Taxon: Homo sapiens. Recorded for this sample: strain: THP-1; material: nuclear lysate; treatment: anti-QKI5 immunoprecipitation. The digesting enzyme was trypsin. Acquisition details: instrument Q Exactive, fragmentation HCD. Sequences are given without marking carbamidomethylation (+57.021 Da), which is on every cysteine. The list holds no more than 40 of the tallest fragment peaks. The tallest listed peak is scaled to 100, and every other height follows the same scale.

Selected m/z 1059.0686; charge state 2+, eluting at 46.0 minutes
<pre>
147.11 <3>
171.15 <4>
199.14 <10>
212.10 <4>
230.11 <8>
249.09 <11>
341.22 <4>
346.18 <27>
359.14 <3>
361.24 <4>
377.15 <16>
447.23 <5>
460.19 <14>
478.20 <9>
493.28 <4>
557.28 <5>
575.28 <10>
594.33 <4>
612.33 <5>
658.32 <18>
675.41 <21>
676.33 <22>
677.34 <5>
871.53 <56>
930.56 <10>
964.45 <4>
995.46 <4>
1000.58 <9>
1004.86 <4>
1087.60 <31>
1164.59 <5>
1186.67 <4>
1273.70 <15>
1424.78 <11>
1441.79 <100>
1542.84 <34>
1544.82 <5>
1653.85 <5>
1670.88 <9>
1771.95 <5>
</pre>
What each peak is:
- 147.11: y1
- 361.24: y3
- 675.41: y7
- 871.53: y9
- 1000.58: y10
- 1087.60: y11
- 1186.67: y12
- 1273.70: y13
- 1441.79: y15
- 1542.84: y16
- 1670.88: y17
- 1771.95: y18
- 199.14: b2
- 346.18: b3
- 447.23: b4
- 575.28: b5
- 1424.78: y15-NH3
- 557.28: b5-H2O
- 612.33: b6-CH4SO
- 658.32: b6-H2O
- 171.15: a2
- 212.10: int(TQ-H2O)
- 230.11: int(TQ)
- 249.09: int(M[+15.9949]T)
- 359.14: int(M[+15.9949]TQ-H2O)
- 377.15: int(M[+15.9949]TQ)
- 478.20: int(M[+15.9949]TQT)
Candidate: VVM[+15.9949]TQTPASVSEPVGGTVTIK (99%)
Modifications: oxidation on M3 | Chemical formula: C91H157N23O32S | Theoretical neutral mass: 2116.1086 Da | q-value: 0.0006 | Measured neutral mass: 2116.123 Da | Specificity: one end was not made by the enzyme | Order taken from the database: P7-A8, P13-V14, G15-V18, T19-I20